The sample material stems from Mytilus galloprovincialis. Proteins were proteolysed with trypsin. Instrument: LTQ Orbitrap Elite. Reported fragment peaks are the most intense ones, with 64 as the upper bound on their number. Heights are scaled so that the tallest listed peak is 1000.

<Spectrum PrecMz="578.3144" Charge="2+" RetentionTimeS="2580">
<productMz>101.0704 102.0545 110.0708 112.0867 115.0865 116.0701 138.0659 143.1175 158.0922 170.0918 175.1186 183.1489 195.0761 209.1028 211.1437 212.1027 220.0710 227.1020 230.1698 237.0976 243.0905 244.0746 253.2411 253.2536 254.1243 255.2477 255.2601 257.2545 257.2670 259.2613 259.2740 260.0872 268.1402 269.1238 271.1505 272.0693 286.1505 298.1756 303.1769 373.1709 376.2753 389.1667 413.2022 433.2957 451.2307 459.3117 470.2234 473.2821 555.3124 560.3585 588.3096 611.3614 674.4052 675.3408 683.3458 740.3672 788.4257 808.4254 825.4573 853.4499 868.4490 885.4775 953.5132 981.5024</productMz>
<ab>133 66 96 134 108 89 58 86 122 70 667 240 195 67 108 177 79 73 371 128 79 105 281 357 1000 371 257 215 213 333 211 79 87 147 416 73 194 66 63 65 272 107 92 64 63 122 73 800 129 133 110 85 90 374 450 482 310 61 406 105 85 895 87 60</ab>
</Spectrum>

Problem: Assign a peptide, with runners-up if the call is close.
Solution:
1. NRPLSDGLQR - firm

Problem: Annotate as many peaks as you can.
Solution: 101.07 -> imm. Q, 112.09 -> imm. R-NH3, 158.09 -> y1-NH3, 175.12 -> y1, 183.15 -> internal-PL-CO, 211.14 -> internal-PL, 254.12 -> b2-NH3, 260.09 -> internal-SDG, 271.15 -> b2, 286.15 -> y2-NH3, 298.18 -> internal-PLS, 303.18 -> y2, 373.17 -> internal-LSDG, 413.20 -> internal-PLSD, 470.22 -> internal-PLSDG, 473.28 -> y4, 588.31 -> y5, 675.34 -> y6, 683.35 -> b6, 740.37 -> b7, 788.43 -> y7, 825.46 -> a8, 853.45 -> b8, 868.45 -> y8-NH3, 885.48 -> y8, 953.51 -> a9, 981.50 -> b9